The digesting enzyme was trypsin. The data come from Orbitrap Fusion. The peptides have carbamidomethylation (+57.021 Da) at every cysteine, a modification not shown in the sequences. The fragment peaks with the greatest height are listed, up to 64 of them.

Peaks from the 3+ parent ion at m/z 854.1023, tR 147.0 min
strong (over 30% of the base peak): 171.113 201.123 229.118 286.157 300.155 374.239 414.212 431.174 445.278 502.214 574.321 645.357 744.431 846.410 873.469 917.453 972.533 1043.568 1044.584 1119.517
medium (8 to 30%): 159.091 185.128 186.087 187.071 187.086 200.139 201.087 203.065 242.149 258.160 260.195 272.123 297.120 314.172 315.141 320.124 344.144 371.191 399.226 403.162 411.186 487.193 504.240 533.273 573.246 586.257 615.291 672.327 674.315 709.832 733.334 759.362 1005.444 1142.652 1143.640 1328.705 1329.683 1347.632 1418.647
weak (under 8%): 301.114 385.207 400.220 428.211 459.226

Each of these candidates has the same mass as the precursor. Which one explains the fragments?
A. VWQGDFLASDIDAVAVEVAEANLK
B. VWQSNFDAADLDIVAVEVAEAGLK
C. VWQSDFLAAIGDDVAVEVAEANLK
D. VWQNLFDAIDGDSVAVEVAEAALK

Option A. Matched b and y ions: 20 for A, 4 for B, 13 for C and 3 for D.

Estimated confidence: high
Ions assigned: 873.469 y8, 1043.568 y10, 645.357 y6, 744.431 y7, 972.533 y9, 574.321 y5, 229.118 int. DI, 286.157 b2, 445.278 y4, 171.113 int. AV, 300.155 int. IDA, 374.239 y3, 917.453 b8, 201.123 int. DI-28, 1119.517 b10, 846.410 b7, 414.212 b3, 431.174 int. SDID, 733.334 b6, 258.160 a2, 1418.647 b13, 260.195 y2, 586.257 b5, 1142.652 y11, 201.087 int. AE, 187.071 int. DA, 272.123 int. AEA, 487.193 int. WQGD, 344.144 int. DID, 1328.705 y13, 159.091 Imm-W, 1347.632 b12, 371.191 int. VAEA, 320.124 int. GDF, 242.149 int. AVA, 203.065 int. SD, 186.087 int. QG, 399.226 int. IDAV, 185.128 int. LA, 314.172 y6-18^2+, 301.114 int. QGD, 428.211 int. EANL